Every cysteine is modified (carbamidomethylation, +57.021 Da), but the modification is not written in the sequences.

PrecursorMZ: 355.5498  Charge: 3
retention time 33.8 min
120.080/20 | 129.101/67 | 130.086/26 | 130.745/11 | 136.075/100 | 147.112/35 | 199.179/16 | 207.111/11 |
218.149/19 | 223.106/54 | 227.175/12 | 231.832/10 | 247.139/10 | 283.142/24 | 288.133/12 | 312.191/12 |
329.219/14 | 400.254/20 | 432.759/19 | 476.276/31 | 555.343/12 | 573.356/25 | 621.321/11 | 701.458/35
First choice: LSYKELLAK [0.99]
Chemical formula: C50H85N11O14 | Theoretical neutral mass: 1063.6277 Da | Share of listed intensity explained: 67% | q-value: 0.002 | Source protein: Transcription termination factor 2 (CELE_F54E12.2, G5EEW5) | Position in protein: 306-314 | Protein's organism: Caenorhabditis elegans | Residues the ladder does not order: none
Labelled peaks: 129.101 is y1-H2O, 130.086 is y1-NH3, 136.075 is imm Y, 147.112 is y1, 199.179 is internal LL-CO, 218.149 is y2, 227.175 is internal LL, 432.759 is y7++, 476.276 is y8++, 555.343 is y5-H2O, 573.356 is y5, 621.321 is b5, 701.458 is y6

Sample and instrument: The sample material stems from Caenorhabditis elegans. The peptides result from digestion with trypsin. Fragment spectra were generated by HCD and measured on Orbitrap Exploris 480.